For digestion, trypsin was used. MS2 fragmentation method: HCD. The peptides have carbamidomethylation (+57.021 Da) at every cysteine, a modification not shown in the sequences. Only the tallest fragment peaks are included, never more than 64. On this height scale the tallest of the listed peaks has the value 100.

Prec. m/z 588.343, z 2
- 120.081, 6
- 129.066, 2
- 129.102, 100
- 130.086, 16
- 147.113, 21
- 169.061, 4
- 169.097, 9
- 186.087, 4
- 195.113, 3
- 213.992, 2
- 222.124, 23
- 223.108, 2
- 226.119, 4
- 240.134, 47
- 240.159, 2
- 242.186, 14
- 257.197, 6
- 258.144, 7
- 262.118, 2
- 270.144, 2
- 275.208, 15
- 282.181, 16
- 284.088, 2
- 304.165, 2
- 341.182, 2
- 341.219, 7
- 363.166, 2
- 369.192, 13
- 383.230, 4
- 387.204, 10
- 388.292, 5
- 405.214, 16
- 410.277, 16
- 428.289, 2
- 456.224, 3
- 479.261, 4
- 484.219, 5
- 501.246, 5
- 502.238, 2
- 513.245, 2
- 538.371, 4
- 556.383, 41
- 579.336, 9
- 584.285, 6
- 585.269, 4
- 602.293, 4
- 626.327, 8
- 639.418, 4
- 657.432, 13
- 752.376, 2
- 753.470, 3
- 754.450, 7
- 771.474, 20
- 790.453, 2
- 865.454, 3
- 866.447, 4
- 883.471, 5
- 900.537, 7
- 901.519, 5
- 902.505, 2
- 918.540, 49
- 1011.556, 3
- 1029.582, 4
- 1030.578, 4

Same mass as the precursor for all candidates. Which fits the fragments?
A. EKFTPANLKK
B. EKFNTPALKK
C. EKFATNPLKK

B fits best. Count of matched b and y ions: 8 for A, 10 for B and 8 for C.

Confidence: 0.99
What each peak is:
120.081: imm(F)
129.102: y1-H2O+
130.086: y1-NH3+
147.113: y1+
169.097: int(PA)
240.134: b2-H2O+
242.186: int(LK)
257.197: y2-H2O+
258.144: b2+
262.118: int(FN)
270.144: int(TPA)
275.208: y2+
282.181: int(PAL)
363.166: int(FNT)
383.230: int(TPAL)
387.204: b3-H2O+
388.292: y3+
405.214: b3+
410.277: int(PALK)
501.246: b4-H2O+
556.383: y5+
579.336: prec-H2O++
602.293: b5-H2O+
639.418: y6-H2O+
657.432: y6+
753.470: y7-H2O+
754.450: y7-NH3+
771.474: y7+
883.471: b8-H2O+
900.537: y8-H2O+
901.519: y8-NH3+
918.540: y8+
1011.556: b9-H2O+
1029.582: b9+
1030.578: b9+ iso1